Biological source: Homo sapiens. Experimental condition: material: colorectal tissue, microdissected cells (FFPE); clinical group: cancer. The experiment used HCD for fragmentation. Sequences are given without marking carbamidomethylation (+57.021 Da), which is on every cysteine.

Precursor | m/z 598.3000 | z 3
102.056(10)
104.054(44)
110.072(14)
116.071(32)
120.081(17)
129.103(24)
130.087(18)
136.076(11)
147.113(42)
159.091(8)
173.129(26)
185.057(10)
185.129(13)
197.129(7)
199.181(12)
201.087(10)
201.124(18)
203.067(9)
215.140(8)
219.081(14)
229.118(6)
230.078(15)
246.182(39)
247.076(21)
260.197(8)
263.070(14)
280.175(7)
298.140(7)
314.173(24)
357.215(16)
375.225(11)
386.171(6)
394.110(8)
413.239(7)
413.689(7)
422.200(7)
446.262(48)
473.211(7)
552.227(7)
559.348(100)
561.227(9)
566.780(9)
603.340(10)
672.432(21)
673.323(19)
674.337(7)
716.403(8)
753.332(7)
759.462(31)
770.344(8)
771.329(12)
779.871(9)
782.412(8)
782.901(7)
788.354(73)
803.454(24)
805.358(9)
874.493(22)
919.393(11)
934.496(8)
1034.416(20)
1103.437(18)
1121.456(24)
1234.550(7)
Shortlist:
  DNSRSLDMDSIIAEVK (0.99)
Modifications: none
Mass error: +6.1 ppm
Share of listed intensity explained: 76%
Source protein: Keratin, type II cytoskeletal 8 (KRT8, P05787)
Protein positions: 249-264
Taxon: Homo sapiens
Annotation:
102.056 → E immonium
104.054 → M immonium
129.103 → y1-18
130.087 → y1-17
147.113 → y1
173.129 → internal SL-28
185.057 → internal DS-18
185.129 → internal IA
201.087 → internal AE
201.124 → internal SL
203.067 → internal DS
219.081 → internal DM-28
229.118 → internal LD
230.078 → b2
246.182 → y2
247.076 → internal DM
280.175 → y5^2+
314.173 → internal IAE
357.215 → y3-18
375.225 → y3
386.171 → b7-17^2+
413.239 → internal IAEV
446.262 → y4
473.211 → b4
552.227 → b10-18^2+
559.348 → y5
561.227 → b10^2+
672.432 → y6
673.323 → b6
759.462 → y7
770.344 → b7-18
771.329 → b7-17
782.412 → y14^2+
788.354 → b7
874.493 → y8
919.393 → b8
1034.416 → b9
1103.437 → b10-18
1121.456 → b10
1234.550 → b11